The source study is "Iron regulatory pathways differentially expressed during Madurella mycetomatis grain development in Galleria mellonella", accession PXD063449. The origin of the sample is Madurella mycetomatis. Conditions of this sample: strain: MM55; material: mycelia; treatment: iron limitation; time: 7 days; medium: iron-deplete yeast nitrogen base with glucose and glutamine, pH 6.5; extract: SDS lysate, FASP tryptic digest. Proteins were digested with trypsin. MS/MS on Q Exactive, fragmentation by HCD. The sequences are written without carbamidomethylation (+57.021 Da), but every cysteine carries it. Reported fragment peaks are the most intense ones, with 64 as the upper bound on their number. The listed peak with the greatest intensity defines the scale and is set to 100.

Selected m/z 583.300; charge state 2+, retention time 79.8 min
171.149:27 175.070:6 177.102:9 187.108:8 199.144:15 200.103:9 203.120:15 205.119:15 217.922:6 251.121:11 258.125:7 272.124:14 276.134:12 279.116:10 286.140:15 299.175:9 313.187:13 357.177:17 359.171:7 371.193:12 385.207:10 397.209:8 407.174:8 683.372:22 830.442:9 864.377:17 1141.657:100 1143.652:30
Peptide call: VVGDLAQFMVS
ID confidence: 99%
Mods: none; Chemical formula: C52H84N12O16S; Monoisotopic mass: 1164.5849 Da; Intensity explained: 42%; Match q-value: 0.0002; Stretches of unproven order: G3-D4, L5-Q7, V10-S11
Ions assigned: 171.149 a2; 683.372 b7; 357.177 int. GDLA; 286.140 int. GDL; 199.144 b2; 205.119 y2; 272.124 int. VGD; 313.187 int. LAQ; 371.193 b4; 385.207 int. VGDL; 830.442 b8; 407.174 int. QFM; 187.108 y2-H2O